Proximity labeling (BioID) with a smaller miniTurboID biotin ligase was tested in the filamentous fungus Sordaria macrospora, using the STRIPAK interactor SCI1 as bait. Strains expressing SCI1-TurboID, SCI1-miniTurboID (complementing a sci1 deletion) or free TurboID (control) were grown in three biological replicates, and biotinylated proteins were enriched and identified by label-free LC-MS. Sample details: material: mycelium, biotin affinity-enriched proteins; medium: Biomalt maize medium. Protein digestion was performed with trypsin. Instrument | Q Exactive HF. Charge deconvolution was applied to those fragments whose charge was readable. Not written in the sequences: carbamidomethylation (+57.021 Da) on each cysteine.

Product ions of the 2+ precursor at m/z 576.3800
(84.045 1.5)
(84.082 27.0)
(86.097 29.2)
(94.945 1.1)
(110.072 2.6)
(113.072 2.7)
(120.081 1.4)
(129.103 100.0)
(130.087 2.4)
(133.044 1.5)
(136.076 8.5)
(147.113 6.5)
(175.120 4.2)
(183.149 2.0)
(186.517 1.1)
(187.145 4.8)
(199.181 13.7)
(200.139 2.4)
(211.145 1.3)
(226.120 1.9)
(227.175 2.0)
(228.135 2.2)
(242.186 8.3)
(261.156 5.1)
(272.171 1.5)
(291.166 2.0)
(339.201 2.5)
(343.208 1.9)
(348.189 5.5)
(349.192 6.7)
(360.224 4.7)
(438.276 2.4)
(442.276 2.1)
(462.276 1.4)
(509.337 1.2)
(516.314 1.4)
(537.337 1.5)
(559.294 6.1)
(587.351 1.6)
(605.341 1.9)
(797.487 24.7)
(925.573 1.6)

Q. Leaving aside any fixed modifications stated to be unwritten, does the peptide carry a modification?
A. No, none.

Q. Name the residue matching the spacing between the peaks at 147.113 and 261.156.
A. Spacing 114.043 -> asparagine (N), residue mass 114.043.

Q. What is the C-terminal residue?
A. It is lysine (K).

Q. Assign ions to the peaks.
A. [(147.113, "y1"), (261.156, "y2"), (360.224, "y3"), (516.314, "y5"), (587.351, "y6"), (797.487, "y8"), (227.175, "b2"), (129.103, "y1-H2O"), (130.087, "y1-NH3"), (199.181, "a2"), (228.135, "int AGV"), (339.201, "int PIAG"), (537.337, "int PIAGVV"), (84.082, "imm. K-NH3"), (86.097, "imm. L/I")]

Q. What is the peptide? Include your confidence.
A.
1. ILKPIAGVVNK	very strong

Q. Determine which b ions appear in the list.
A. b2.

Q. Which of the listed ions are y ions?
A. y1, y2, y3, y5, y6 and y8.

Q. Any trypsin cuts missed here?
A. None present.

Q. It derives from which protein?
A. NmrA-like domain-containing protein (SMACR_03511, A0A8S8ZJ96), residues 290 to 300.